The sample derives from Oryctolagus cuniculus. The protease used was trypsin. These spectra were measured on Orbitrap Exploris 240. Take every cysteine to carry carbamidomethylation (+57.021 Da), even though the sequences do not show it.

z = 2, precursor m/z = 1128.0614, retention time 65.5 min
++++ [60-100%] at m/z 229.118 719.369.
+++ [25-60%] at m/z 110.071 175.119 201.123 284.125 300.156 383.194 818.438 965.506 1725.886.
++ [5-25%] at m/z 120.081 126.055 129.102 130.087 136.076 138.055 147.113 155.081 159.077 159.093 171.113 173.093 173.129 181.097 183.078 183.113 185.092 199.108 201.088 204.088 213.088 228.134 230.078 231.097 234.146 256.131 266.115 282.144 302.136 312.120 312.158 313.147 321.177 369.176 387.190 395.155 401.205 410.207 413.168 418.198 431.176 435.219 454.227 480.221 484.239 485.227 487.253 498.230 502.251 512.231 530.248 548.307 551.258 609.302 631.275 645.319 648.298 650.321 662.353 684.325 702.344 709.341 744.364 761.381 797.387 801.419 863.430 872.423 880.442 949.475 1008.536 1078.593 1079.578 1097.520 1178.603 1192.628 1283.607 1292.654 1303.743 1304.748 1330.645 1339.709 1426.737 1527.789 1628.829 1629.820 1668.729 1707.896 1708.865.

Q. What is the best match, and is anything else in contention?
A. VEATEPTTSFNLFVGNLNSSK
Reliability: very strong

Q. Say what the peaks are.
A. imm F (120.081); y1-H2O (129.102); y1-NH3 (130.087); y1 (147.113); int(AT-H2O) (155.081); int(PT-CO) (171.113); int(AT) (173.093); int(PT-H2O) (181.097); int(EA-H2O) (183.078); int(PT) (199.108); int(EA) (201.088); a2 (201.123); int(TE-H2O) (213.088); int(NL) (228.134); b2 (229.118); int(TE) (231.097); y2 (234.146); b3-H2O (282.144); int(EAT-H2O) (284.125); b3 (300.156); int(EAT) (302.136); y3 (321.177); b4-H2O (383.194); int(PTTS) (387.190); b4 (401.205); y4-NH3 (418.198); int(EATE) (431.176); y4 (435.219); a5 (502.251); b5-H2O (512.231); b5 (530.248); y5 (548.307); y6-NH3 (645.319); int(PTTSFN) (648.298); y6 (662.353); y7-NH3 (702.344); y7 (719.369); y8-NH3 (801.419); y8 (818.438); y9 (965.506); y10 (1078.593); y11 (1192.628); y12 (1339.709); y13 (1426.737); y14 (1527.789); y15 (1628.829); y15 M+1 (1629.820); y16-NH3 (1708.865); y16 (1725.886)

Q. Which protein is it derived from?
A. Nucleolin (NCL, G1TVT0), residues 310 to 330.

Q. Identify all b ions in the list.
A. b2, b3, b4 and b5.